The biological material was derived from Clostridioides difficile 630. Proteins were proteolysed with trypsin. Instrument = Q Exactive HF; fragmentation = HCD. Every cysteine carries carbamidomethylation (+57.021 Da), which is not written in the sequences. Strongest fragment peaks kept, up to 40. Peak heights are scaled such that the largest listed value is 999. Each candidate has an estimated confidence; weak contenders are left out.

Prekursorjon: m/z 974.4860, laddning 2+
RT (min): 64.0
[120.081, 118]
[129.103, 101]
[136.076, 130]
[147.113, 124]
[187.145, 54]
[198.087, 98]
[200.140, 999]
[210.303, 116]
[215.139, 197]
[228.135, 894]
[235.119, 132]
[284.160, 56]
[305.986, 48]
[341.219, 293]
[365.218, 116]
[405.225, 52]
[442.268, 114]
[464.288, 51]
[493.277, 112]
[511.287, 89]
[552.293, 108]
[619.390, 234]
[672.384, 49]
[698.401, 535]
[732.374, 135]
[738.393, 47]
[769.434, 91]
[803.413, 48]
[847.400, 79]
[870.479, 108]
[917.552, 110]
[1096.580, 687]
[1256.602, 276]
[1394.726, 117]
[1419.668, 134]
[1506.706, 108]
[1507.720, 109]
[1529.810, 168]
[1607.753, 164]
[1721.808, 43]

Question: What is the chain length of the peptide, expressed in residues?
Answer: Number of residues: 17.

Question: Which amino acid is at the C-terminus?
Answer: K = lysine.

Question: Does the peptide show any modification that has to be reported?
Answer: No modification to report.

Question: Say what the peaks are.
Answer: 147.113 -> y1, 365.218 -> y3, 464.288 -> y4, 698.401 -> y6, 769.434 -> y7, 870.479 -> y8, 1096.580 -> y10, 1256.602 -> y11, 1419.668 -> y12, 1506.706 -> y13, 1607.753 -> y14, 228.135 -> b2, 341.219 -> b3, 442.268 -> b4, 129.103 -> y1-H2O, 511.287 -> b5-H2O, 200.140 -> a2, 187.145 -> internal IT-CO, 215.139 -> internal IT, 235.119 -> internal PH, 405.225 -> internal APHV, 552.293 -> internal PHVAF, 120.081 -> imm F, 136.076 -> imm Y, 1507.720 -> y13 M+1

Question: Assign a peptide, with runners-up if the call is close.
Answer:
#1 NIITSYCPETAPHVAFK (prob. 0.99)

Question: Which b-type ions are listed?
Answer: b2, b3 and b4.